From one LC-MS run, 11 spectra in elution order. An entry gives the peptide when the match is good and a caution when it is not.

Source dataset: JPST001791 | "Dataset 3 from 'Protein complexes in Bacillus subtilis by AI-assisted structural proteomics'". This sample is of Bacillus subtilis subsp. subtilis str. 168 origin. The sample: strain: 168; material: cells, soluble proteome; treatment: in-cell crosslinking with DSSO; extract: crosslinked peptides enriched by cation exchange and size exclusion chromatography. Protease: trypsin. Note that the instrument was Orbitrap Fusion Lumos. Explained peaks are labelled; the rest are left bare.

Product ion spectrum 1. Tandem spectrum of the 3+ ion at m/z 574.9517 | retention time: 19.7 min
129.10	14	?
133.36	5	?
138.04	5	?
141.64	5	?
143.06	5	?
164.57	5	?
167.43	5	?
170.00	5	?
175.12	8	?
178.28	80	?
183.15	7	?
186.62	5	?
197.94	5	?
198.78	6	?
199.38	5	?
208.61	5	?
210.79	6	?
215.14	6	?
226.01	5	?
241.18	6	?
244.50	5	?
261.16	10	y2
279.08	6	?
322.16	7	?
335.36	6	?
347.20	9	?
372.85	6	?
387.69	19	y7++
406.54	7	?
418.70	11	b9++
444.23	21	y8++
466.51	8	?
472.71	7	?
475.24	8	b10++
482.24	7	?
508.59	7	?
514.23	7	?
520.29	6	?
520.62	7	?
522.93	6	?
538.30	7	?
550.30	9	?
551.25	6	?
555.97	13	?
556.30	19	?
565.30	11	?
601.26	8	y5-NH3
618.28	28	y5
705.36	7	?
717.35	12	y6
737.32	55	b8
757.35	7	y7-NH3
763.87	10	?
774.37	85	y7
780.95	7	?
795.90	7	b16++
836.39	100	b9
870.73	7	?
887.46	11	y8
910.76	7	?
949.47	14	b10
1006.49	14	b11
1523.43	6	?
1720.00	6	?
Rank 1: GAHVEAGDVLGVNNEKN, probability 90%

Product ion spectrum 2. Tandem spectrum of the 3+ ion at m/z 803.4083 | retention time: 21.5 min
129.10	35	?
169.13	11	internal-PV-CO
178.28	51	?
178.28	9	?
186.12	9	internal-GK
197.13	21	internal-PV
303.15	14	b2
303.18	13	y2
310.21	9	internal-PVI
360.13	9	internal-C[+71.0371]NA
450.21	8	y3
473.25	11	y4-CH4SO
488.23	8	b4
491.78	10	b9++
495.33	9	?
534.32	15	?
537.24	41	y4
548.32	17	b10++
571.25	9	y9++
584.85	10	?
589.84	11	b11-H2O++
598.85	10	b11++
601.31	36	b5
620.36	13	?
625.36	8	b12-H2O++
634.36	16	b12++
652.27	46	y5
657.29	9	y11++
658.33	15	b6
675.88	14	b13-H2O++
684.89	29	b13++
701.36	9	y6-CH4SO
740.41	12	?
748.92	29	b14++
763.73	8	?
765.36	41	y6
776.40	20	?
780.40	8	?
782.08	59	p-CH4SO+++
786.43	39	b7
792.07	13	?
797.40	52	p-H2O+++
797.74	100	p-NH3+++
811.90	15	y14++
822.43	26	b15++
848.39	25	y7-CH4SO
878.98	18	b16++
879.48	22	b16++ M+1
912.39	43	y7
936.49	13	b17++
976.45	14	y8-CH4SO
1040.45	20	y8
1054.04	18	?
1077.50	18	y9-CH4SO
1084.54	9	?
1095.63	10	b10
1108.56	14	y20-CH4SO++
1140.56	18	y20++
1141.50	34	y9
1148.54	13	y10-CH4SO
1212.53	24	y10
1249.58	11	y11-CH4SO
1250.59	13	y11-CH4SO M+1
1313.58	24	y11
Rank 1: KC[+71.0371]NALGKPVITATQM[+15.9949]LDSM[+15.9949]QR, probability 90%

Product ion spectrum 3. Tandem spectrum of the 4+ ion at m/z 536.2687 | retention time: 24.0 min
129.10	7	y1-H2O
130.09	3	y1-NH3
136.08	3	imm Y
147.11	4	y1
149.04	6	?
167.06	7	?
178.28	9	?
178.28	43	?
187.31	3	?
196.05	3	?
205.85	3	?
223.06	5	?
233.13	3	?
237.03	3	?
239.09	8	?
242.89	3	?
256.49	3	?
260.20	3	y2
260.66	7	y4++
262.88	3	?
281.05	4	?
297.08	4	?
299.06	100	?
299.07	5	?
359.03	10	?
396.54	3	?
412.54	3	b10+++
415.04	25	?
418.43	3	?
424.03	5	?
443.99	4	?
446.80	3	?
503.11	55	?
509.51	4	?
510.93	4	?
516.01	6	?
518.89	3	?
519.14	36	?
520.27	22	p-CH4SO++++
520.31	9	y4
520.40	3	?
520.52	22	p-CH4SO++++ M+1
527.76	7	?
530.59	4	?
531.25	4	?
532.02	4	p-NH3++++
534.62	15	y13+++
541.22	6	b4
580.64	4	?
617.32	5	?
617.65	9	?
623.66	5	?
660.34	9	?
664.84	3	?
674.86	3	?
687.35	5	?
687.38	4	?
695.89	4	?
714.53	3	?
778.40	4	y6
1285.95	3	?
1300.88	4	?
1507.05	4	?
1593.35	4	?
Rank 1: M(+15.99)QQHPDQLKLEEEPYLK, probability 90%

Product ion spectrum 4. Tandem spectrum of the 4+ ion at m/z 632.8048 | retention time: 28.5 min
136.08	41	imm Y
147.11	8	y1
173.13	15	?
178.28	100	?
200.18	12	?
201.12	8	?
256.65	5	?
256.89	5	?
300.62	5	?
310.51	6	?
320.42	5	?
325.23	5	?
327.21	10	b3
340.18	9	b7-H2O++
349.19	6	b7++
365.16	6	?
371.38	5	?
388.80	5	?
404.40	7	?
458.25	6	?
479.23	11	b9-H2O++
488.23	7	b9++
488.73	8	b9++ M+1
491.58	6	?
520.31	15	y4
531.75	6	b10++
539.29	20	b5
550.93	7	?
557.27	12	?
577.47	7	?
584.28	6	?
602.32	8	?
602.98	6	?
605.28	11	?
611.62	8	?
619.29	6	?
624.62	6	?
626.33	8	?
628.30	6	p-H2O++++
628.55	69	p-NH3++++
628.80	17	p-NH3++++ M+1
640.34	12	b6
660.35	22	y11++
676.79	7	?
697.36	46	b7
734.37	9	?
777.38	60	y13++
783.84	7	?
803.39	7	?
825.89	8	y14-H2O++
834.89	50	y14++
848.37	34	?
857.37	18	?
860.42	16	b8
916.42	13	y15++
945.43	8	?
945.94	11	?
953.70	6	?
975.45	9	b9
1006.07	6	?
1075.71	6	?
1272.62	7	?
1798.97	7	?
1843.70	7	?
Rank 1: RLGPDTGYDSM(+15.99)NDEEIAKPLYK, probability 90%

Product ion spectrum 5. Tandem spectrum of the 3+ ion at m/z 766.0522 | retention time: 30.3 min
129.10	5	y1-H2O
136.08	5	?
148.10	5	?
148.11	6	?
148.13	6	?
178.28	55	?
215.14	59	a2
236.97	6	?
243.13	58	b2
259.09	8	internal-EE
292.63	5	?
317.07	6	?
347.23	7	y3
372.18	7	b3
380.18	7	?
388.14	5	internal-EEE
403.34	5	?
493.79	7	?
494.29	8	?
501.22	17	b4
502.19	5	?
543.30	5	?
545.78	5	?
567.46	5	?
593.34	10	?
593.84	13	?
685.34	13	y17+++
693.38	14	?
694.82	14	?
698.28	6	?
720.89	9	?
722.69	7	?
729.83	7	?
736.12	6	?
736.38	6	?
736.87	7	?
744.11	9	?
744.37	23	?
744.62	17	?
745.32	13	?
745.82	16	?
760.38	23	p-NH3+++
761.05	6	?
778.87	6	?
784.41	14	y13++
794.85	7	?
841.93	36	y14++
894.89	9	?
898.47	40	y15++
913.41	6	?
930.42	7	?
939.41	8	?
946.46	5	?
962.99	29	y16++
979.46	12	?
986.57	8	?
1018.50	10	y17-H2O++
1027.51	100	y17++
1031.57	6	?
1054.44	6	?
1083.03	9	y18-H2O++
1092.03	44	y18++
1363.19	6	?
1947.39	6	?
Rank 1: IEEEIDQIENRDSHLQSLK, probability 90%

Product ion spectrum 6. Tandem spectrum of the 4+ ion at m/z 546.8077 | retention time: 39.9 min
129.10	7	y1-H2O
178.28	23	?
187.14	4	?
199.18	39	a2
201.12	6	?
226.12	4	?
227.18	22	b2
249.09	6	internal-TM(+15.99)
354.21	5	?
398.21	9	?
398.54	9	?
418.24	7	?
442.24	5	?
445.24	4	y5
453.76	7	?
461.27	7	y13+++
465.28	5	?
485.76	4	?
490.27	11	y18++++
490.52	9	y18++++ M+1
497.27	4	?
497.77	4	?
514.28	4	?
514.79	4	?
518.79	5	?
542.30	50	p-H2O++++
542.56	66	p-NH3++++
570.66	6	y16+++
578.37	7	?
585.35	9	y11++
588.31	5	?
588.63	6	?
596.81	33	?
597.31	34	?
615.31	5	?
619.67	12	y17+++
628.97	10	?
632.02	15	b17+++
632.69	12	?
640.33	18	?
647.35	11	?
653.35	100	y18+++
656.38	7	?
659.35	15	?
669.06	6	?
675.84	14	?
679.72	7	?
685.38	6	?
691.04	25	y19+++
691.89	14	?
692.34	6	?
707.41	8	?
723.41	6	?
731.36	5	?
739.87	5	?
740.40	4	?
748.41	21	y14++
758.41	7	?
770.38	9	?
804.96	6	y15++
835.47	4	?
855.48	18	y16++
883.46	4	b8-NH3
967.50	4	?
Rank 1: ILTM(+15.99)TINPDKIRDVIGPSGK, probability 99%

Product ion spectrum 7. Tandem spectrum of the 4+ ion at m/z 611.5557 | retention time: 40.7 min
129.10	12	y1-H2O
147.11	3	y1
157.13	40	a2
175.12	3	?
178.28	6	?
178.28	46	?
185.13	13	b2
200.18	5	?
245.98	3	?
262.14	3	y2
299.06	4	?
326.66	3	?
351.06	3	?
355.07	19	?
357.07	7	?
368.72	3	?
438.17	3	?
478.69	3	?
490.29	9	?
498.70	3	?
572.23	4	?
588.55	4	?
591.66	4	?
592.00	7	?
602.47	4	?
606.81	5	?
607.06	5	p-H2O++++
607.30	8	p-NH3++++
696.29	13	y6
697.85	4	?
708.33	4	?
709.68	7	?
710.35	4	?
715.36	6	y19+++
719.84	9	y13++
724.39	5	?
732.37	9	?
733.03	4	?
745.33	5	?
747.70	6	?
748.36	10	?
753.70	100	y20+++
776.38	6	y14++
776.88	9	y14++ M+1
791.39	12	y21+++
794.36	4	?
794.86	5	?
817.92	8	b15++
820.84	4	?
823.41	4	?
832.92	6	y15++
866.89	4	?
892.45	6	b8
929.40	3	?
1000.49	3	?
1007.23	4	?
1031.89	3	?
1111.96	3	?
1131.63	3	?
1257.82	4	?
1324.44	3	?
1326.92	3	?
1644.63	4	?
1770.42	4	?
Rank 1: ALDQDHVLISLKDEGIGM(+15.99)TEDK, probability 90%

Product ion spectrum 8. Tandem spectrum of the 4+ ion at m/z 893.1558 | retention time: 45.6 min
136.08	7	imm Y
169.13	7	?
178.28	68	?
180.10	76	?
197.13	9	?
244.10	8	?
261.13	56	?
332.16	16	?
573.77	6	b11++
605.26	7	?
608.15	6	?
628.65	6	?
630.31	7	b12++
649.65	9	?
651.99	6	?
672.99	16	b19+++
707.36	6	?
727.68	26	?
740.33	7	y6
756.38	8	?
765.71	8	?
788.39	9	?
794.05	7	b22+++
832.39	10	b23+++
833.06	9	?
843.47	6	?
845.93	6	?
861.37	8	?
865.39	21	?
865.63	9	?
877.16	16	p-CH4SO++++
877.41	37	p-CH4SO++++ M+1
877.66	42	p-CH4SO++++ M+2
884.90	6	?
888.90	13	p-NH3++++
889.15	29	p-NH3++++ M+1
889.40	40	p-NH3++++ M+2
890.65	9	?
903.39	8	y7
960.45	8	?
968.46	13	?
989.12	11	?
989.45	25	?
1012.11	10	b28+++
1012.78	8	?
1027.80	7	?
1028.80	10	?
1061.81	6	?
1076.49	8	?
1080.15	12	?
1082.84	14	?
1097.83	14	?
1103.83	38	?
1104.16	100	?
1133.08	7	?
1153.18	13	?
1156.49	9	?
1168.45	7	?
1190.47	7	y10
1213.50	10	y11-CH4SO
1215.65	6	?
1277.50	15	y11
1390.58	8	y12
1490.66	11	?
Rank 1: LMAGTDPSHVHLLYDTGHAYISDGDYM(+15.99)GM(+15.99)LEK, probability 90%

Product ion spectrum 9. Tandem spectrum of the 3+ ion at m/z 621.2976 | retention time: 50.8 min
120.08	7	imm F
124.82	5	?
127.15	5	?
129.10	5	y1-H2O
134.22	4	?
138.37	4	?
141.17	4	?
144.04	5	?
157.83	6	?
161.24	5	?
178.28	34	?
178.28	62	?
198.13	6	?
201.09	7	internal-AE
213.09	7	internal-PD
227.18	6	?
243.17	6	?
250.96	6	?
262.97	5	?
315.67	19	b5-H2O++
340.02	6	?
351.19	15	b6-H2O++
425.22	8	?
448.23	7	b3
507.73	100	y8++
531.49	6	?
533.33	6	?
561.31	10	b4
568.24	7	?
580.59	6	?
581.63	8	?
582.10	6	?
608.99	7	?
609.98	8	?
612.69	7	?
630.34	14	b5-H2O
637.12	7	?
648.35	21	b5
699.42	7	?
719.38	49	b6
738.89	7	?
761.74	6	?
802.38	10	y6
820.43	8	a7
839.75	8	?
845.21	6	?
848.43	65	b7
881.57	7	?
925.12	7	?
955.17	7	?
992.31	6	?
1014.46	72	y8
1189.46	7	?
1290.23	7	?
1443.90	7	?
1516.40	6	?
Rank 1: RYQLSAEPDVM(+15.99)DFFK, probability 90%

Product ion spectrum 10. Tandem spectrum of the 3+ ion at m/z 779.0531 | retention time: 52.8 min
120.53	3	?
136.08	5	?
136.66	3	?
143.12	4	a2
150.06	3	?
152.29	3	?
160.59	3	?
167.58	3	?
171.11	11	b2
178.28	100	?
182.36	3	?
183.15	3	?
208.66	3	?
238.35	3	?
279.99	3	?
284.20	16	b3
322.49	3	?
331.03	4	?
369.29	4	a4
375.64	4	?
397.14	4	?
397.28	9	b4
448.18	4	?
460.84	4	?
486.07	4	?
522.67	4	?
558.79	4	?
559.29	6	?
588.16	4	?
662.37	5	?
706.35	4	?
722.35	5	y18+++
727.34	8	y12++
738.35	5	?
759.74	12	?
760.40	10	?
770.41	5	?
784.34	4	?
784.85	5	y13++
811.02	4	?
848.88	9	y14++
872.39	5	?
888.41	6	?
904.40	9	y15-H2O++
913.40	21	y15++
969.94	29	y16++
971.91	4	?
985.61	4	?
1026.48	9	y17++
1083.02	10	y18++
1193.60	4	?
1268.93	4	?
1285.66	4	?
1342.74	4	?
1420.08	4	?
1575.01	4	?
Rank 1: AVLLIEQDGPFETVERDM(+15.99)EK, probability 90%

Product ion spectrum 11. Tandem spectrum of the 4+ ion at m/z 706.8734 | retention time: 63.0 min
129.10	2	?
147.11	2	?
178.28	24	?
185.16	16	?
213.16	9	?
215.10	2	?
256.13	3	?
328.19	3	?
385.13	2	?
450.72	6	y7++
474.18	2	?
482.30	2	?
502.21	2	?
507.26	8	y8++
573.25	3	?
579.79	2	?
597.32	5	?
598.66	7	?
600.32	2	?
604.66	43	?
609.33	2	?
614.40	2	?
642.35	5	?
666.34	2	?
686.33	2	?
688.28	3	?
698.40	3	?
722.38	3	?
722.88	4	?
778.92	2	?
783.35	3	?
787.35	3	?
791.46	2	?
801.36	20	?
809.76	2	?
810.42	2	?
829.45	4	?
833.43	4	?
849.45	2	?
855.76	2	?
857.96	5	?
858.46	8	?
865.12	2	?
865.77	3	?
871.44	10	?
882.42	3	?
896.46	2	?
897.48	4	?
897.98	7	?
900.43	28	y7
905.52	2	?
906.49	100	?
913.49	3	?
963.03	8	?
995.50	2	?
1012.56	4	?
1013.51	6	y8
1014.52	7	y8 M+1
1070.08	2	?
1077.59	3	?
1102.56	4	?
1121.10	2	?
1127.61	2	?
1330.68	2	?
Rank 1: NRYIIAM[+15.9949]SC[+71.0371]LVTFVLLANMVFYR, probability 60%; or anything else, probability 40%